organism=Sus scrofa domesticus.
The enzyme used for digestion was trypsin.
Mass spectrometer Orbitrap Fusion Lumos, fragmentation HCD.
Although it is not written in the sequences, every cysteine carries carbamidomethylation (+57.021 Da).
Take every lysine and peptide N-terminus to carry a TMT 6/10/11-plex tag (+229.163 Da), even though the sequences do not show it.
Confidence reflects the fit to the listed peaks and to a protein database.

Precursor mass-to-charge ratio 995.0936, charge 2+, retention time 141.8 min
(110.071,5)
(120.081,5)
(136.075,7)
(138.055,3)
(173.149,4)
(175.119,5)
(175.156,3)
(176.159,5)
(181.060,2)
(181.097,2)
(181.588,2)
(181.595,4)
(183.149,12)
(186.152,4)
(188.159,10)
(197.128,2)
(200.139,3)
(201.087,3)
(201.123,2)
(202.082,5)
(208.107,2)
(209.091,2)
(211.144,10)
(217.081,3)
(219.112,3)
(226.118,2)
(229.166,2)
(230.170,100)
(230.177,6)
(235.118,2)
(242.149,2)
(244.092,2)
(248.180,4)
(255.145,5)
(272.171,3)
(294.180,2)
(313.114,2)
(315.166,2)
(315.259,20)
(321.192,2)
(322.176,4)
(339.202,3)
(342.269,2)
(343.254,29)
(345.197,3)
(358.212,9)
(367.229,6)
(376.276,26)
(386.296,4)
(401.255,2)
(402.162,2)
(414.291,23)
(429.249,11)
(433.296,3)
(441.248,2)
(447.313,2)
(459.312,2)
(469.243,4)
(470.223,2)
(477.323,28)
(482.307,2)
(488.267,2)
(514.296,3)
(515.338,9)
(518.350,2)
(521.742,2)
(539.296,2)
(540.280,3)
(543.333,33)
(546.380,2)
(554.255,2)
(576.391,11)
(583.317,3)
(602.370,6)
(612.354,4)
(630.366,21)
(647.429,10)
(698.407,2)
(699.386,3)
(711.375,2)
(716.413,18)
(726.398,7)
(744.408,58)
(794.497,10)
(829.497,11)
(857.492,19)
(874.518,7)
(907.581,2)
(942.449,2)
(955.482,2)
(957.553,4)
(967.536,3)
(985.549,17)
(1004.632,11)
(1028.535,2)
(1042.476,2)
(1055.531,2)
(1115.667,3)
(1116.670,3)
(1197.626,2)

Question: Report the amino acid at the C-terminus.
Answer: K, lysine.

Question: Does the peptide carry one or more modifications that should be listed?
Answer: No.

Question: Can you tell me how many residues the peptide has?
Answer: It has 14 residues.

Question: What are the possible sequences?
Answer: {"LAESNIQPIFAVTK": "confident, 99%"}

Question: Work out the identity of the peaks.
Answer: 376.28: y1 | 477.32: y2 | 576.39: y3 | 647.43: y4 | 794.50: y5 | 907.58: y6 | 1004.63: y7 | 343.25: b1 | 414.29: b2 | 543.33: b3 | 630.37: b4 | 744.41: b5 | 857.49: b6 | 985.55: b7 | 459.31: y2-H2O | 1115.67: y8-NH3 | 612.35: b4-H2O | 726.40: b5-H2O | 967.54: b7-H2O | 315.26: a1 | 386.30: a2 | 515.34: a3 | 602.37: a4 | 716.41: a5 | 829.50: a6 | 957.55: a7 | 183.15: int(PI-CO) | 201.09: int(AE) | 201.12: int(VT) | 202.08: int(SN) | 211.14: int(PI) | 217.08: int(ES) | 219.11: int(FA) | 226.12: int(QP) | 242.15: int(IQ) | 315.17: int(SNI) | 339.20: int(IQP) | 358.21: int(PIF) | 402.16: int(AESN) | 429.25: int(PIFA) | 120.08: immonium F | 230.17: cleaved tag | 1116.67: y8-NH3 13C

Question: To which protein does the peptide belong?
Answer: Integrin beta-2 (ITGB2, P53714), residues 311 to 324 (other genes whose proteins hold it: 15).

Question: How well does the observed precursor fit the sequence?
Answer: Computed m/z 995.0929, giving +0.7 ppm error.

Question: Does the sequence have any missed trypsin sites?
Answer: No missed cleavages.